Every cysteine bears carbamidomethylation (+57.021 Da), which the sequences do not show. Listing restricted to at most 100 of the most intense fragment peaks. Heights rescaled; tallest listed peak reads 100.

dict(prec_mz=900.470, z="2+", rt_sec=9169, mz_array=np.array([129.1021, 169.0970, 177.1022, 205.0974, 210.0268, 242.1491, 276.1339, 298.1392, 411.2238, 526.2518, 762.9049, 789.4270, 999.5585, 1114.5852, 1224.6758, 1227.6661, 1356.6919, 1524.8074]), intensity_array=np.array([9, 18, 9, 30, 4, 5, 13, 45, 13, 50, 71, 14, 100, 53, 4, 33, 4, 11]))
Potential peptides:
* GFAPAEIDPIGYHAITK | 65%
* GFAPAELDPIGYHAITK | 20%
I/L variants: identical fragment masses.
Precursor neutral mass: 1798.925 Da
Ion assignments (top candidate): 129.1021 -> y1-H2O | 169.0970 -> AP internal | 177.1022 -> a2 | 205.0974 -> b2 | 276.1339 -> b3 | 298.1392 -> PAE internal | 411.2238 -> PAEI internal | 526.2518 -> PAEID internal | 762.9049 -> y14²⁺ | 789.4270 -> y7 | 999.5585 -> y9 | 1114.5852 -> y10 | 1227.6661 -> y11 | 1356.6919 -> y12 | 1524.8074 -> y14

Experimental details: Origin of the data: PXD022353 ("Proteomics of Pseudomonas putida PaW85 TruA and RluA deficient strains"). The biological source of the sample is Pseudomonas putida KT2440. The sample: strain: PaW85 (KT2440 isogenic); material: whole cells; genotype: wild type; medium: M9 glucose + casamino acids; time: mid-log phase. The peptides come from proteins digested with trypsin. The data come from LTQ Orbitrap XL.